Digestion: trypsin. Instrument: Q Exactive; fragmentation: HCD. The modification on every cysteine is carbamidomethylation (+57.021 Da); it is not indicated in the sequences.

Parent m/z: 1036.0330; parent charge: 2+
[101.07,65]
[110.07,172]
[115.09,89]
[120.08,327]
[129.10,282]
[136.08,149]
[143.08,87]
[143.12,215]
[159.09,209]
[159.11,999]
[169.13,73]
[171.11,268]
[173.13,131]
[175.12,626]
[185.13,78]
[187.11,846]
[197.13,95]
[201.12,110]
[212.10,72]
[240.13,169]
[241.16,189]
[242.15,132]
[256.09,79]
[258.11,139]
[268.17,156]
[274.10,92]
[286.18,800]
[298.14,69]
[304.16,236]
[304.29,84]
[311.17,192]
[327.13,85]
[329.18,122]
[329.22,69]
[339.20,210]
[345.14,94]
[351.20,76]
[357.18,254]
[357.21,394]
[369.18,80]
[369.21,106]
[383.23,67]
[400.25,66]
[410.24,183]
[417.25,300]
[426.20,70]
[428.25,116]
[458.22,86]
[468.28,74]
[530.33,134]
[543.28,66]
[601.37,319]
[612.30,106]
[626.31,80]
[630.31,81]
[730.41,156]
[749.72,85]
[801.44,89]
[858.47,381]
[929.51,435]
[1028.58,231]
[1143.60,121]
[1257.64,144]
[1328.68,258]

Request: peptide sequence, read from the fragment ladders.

The precursor m/z of 1036.0330 at charge 2+ translates to a neutral mass of 2070.051 Da.

y ladder as read from the C-terminus, with water plus a proton (19.018) as the base:
y1 175.12: +156.10 = R
y2 304.16: +129.04 = E
y3 417.25: +113.09 = L/I
y4 530.33: +113.08 = L/I
y5 601.37: +71.04 = A
y6 730.41: +129.04 = E
y7 801.44: +71.03 = A
y8 858.47: +57.03 = G
y9 929.51: +71.04 = A
y10 1028.58: +99.07 = V
y11 1143.60: +115.02 = D
y12 1257.64: +114.04 = N
y13 1328.68: +71.04 = A
Subtract the last y ion from the whole peptide (MH+): 742.38 = a gap that this step does not resolve

b-ion series, N-terminus onward, starting at 1.007 (a proton):
b2 187.11: +186.10 = maybe S + V; order not shown
b3 286.18: +99.07 = V
b4 357.21: +71.03 = A
b5 428.25: +71.04 = A
b6 543.28: +115.03 = D
b7 630.31: +87.03 = S

Across the two ladders, b 630.31 to the complement of y 1328.68: 113.08 = L/I

Result: [gap 186.10]VAADSLANDVAGAEALLER, incomplete where a mass is shown. Read L as L or I.

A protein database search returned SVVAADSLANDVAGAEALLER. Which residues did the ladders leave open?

186.10: SV, 186.100 by calculation
Peptide mass: 2070.059 Da (calculated).

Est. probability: 99%
Fragment matches: 175.12 is y1; 304.16 is y2; 417.25 is y3; 530.33 is y4; 601.37 is y5; 730.41 is y6; 801.44 is y7; 858.47 is y8; 929.51 is y9; 1028.58 is y10; 1143.60 is y11; 1257.64 is y12; 1328.68 is y13; 187.11 is b2; 286.18 is b3; 357.21 is b4; 428.25 is b5; 543.28 is b6; 630.31 is b7; 268.17 is b3-18; 339.20 is b4-18; 410.24 is b5-18; 612.30 is b7-18; 159.11 is a2; 329.22 is a4; 400.25 is a5; 115.09 is int AA-28; 143.08 is int AA; 143.12 is int VA-28; 171.11 is int VA; 173.13 is int SL-28; 185.13 is int LA; 201.12 is int SL; 242.15 is int VAA; 256.09 is int ADS-18; 258.11 is int AAD; 274.10 is int ADS; 345.14 is int AADS; 357.18 is int VAAD